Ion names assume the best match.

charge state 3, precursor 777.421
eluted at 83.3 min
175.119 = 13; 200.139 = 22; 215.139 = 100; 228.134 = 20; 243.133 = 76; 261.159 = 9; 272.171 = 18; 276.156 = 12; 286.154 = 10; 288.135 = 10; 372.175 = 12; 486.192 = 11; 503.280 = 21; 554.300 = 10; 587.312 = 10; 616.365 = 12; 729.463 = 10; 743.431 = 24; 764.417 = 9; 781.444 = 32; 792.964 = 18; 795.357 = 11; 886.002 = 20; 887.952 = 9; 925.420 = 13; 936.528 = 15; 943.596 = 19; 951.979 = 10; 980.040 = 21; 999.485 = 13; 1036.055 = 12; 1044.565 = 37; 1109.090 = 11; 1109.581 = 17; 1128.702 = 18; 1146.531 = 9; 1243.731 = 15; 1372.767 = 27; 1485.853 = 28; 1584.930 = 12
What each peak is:
m/z 276.16: y2 +EK
m/z 503.28: y4 +NL
m/z 616.37: y5 +I
m/z 729.46: y6 +L
m/z 943.60: y8 +TL
m/z 1128.70: y10 +GK
m/z 1243.73: y11 +D
m/z 1372.77: y12 +E
m/z 1485.85: y13 +I
m/z 743.43: y13++
m/z 1584.93: y14 +V
m/z 792.96: y14++
m/z 886.00: y15++ +W
m/z 936.53: y16++ +T
m/z 980.04: y17++ +S
m/z 1044.57: y18++ +E
m/z 1109.09: y19++ +E
m/z 243.13: b2 +LE
m/z 372.18: b3 +E
m/z 1036.06: y18-NH3++
m/z 215.14: a2
m/z 200.14: IN-CO internal
m/z 228.13: IN internal
m/z 286.15: WV internal
m/z 288.14: TW internal
Best hit: LEESTWVIEDGKTLLINLEK, 99%
Mods: none
Elemental formula: C105H172N24O35
Backbone bonds with an ion: 15 of 19
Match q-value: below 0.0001
From protein: Nuclear migration protein nudC (100114153, A0A7M7IMM4)
Residues: 234-253

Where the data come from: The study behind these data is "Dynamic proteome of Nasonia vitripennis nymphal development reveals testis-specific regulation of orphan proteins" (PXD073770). The sample was taken from Nasonia vitripennis. The sample was digested using trypsin. Instrument used: Q Exactive HF.